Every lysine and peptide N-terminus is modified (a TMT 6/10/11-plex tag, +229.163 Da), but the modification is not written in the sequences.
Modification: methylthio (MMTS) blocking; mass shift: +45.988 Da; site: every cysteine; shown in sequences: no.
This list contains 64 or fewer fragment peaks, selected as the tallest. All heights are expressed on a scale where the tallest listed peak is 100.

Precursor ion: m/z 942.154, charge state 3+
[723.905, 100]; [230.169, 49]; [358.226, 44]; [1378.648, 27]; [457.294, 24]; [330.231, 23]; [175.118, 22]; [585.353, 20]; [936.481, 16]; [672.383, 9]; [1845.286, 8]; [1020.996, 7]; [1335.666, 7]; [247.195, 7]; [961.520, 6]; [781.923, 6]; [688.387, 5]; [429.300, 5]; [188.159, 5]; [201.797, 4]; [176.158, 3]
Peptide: QVQSLTCEVDALKGTNESLER [0.90]
Formula: C112[13C]8H204N30[15N]2O41S2
Share of listed intensity explained: 87%
Cleavages seen: 7 of 20
Neutral mass: 2823.440 Da
Residues the ladder does not order: L5-D10, L12-E20
Peak assignments: 175.118 = y1 | 688.387 = y10^2 | 723.905 = y11^2 | 358.226 = b1 | 457.294 = b2 | 585.353 = b3 | 672.383 = b4 | 1378.648 = b10 | 330.231 = a1 | 429.300 = a2 | 936.481 = p-NH3^3 | 230.169 = intact tag

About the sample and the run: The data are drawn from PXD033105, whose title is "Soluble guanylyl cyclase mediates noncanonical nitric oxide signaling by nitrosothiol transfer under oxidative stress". The study covers Mus musculus and Rattus norvegicus. Cleavage enzyme: trypsin. Recorded on Q Exactive HF.